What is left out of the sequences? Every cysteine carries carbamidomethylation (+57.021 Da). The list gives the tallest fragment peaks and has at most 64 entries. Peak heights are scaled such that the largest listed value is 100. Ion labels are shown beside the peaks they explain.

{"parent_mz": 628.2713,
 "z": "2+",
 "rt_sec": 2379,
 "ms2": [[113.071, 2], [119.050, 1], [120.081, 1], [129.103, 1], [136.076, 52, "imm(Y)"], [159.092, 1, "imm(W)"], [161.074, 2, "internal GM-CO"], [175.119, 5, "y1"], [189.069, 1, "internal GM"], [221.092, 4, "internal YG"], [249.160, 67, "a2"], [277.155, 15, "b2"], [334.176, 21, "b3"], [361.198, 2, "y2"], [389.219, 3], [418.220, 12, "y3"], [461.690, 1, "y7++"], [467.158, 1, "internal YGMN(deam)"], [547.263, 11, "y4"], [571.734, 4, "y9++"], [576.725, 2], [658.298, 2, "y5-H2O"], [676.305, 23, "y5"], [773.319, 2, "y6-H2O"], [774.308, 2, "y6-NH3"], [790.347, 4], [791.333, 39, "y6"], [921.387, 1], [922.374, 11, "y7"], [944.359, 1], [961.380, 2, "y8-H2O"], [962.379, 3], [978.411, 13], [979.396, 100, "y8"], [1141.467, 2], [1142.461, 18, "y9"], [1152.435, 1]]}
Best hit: LYGMN(deam)EEGWR - near certain
Theoretical neutral mass: 1254.5339 Da | Precursor error: -4.7 ppm | Intensity explained: 92% | Precursor neutral mass: 1254.528 Da

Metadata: The sample is from Homo sapiens. The enzyme used for digestion was trypsin. Fragmentation by HCD.